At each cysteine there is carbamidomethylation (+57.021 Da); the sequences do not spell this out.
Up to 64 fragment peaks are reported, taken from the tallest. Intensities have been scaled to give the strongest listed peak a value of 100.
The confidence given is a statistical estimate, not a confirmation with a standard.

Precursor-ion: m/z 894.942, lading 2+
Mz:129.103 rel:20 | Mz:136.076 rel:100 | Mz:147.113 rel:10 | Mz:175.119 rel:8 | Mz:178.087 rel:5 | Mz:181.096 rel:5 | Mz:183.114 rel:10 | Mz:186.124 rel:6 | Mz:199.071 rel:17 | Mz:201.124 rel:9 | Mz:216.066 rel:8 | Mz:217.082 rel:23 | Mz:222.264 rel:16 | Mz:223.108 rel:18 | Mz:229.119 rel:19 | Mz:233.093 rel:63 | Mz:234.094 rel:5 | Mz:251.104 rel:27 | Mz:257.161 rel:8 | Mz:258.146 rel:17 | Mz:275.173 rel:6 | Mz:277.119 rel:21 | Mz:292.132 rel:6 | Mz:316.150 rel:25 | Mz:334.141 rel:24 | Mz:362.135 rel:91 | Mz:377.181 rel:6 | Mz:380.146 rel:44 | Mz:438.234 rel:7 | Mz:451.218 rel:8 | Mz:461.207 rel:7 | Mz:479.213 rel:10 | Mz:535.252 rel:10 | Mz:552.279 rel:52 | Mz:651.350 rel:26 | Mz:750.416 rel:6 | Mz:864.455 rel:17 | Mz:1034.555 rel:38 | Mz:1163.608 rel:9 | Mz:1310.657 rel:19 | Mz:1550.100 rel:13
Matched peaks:
129.103,y1-H2O
136.076,Y immonium
147.113,y1
199.071,int(SE-H2O)
201.124,int(EV-CO)
217.082,int(SE)
223.108,a2
229.119,int(EV)
233.093,b2-H2O
251.104,b2
257.161,y2-H2O
258.146,y2-NH3
275.173,y2
277.119,int(FE)
292.132,int(YQ)
316.150,int(SEV)
334.141,int(FEG)
362.135,b3-H2O
377.181,int(VNY)
380.146,b3
438.234,y3
451.218,a4
461.207,b4-H2O
479.213,b4
535.252,y4-NH3
552.279,y4
651.350,y5
750.416,y6
864.455,y7
1034.555,y9
1163.608,y10
1310.657,y11
Proposed sequence: YSEVFEGINVVNYQK - 0.99
Modifications: none; Elemental formula: C82H121N19O26; Calculated mass: 1787.8730 Da; Bonds covered: 12 of 14; Precursor neutral mass: 1787.869 Da; Residues whose order the peaks leave open: Y1-S2, G7-I8

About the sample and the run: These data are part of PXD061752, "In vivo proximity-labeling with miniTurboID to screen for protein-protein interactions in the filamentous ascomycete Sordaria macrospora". Sampled organism(s): Sordaria macrospora. Sample conditions: material: mycelium, biotin affinity-enriched proteins; medium: Biomalt maize medium. Protease used: trypsin. Run on Q Exactive HF. Note that fragments of known charge are reported as if singly charged.